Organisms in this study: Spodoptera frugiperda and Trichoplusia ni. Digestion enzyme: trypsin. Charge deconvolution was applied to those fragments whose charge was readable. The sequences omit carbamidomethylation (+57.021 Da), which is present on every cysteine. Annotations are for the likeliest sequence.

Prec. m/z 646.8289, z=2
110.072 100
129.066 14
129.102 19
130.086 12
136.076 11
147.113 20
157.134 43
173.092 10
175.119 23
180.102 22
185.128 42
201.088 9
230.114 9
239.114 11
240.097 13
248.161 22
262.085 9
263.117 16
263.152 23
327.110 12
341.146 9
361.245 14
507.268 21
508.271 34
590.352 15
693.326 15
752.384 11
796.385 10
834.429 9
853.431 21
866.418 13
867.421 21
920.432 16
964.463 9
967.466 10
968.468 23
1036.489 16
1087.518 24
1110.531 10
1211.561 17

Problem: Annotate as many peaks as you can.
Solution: 129.102 -> y1-H2O, 130.086 -> y1-NH3, 147.113 -> y1, 157.134 -> a2, 185.128 -> b2, 248.161 -> y2, 361.245 -> y3, 590.352 -> y5

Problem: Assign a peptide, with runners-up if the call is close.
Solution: LAEQTCTQITK - 0.99